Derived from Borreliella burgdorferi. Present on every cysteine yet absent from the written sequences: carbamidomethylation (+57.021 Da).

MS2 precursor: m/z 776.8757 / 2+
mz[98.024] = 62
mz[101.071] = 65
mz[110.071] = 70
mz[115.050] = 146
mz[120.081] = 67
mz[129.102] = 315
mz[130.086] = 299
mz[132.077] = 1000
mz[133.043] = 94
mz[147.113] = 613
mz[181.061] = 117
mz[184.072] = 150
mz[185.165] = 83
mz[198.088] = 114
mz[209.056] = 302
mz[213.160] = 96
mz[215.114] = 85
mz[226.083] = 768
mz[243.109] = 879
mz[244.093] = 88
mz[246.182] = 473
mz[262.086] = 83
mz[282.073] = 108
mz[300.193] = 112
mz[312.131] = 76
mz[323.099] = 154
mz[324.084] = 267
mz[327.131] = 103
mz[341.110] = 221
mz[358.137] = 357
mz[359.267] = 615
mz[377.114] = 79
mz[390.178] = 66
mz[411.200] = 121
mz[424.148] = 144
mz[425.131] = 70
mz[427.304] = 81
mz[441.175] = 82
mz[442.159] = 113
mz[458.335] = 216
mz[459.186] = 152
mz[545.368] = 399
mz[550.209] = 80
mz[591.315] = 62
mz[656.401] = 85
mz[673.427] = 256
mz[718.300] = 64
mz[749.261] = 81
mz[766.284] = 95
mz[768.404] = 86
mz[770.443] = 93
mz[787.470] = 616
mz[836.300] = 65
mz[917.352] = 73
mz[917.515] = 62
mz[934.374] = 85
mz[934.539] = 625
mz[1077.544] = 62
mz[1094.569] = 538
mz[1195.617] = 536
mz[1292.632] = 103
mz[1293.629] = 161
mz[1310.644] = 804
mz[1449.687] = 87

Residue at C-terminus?
K (lysine).

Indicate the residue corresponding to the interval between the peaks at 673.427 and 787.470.
A gap of 114.043 fits asparagine (N), residue mass 114.043.

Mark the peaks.
243.109 b2
1310.644 y11
226.083 b2-NH3
934.539 y8
787.470 y7
359.267 y3
147.113 y1
1094.569 y9
1195.617 y10
246.182 y2
545.368 y5
358.137 b3
129.102 y1-H2O
130.086 y1-NH3
673.427 y6
341.110 b3-NH3
458.335 y4
1293.629 y11-NH3
459.186 b4
442.159 b4-NH3
300.193 internal SVL
1292.632 y11-H2O
213.160 internal VL
766.284 b6
133.043 immonium C(cam)
770.443 y7-NH3
244.093 internal QD
215.114 a2
656.401 y6-NH3
185.165 internal VL-CO
262.086 internal TC
441.175 b4-H2O
749.261 b6-NH3
550.209 internal CFNQ
377.114 internal DTC
120.081 immonium F
390.178 internal FNQ
101.071 immonium Q
917.515 y8-NH3
1077.544 y9-NH3

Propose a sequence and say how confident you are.
NQDTCFNQSVLVK [high, 99%]

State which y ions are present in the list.
y1, y2, y3, y4, y5, y6, y7, y8, y9, y10 and y11.

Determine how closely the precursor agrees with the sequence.
Taking 776.8748 as the calculated m/z, the error equals +1.1 ppm.

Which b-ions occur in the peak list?
b2, b3, b4 and b6.